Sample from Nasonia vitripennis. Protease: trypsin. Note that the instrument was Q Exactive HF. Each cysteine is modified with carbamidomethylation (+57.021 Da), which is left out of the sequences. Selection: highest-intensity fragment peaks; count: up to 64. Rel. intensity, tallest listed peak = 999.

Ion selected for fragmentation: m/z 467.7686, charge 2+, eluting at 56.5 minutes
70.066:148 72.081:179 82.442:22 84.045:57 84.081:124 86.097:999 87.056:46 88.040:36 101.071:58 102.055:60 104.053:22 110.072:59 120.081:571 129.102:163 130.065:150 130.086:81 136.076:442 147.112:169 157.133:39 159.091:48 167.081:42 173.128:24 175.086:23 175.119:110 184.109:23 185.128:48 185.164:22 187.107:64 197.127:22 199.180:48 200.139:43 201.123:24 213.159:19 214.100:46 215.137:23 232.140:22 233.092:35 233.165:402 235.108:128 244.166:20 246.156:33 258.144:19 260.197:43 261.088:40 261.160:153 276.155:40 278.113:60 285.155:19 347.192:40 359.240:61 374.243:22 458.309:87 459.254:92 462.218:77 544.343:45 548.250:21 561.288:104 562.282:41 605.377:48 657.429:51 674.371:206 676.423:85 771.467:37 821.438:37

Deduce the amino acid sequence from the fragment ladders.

Precursor record: m/z 467.7686 | charge 2+ | neutral mass 933.523 Da.

y series, read from the C-terminus, starting from water plus a proton (19.018):
y1 147.112: +128.094 = K
y2 276.155: +129.043 = E
y3 347.192: +71.037 = A
y4 462.218: +115.026 = D
y5 561.288: +99.070 = V
y6 674.371: +113.083 = L/I
y7 821.438: +147.067 = F
From the last y ion up to MH+: 113.09 = L/I

b series (read from the N-terminus; start 1.007, a proton):
b2 261.160: +260.153 = a gap that could be F + L/I
b3 374.243: +113.083 = L/I

Peptide match LFLVDAEK; calc. mass 933.517 Da. Telling L from I takes more than these masses.

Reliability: good
Fragment annotation: 72.081 (Imm-V), 84.045 (Imm-E-H2O), 84.081 (Imm-K-NH3), 86.097 (Imm-L/I), 88.040 (Imm-D), 102.055 (Imm-E), 120.081 (Imm-F), 129.102 (y1-H2O), 130.086 (y1-NH3), 147.112 (y1), 185.164 (internal-LV-CO), 213.159 (internal-LV), 233.165 (a2), 258.144 (y2-H2O), 261.160 (b2), 276.155 (y2), 347.192 (y3), 374.243 (b3), 459.254 (prec-NH3++), 462.218 (y4), 561.288 (y5), 674.371 (y6), 821.438 (y7)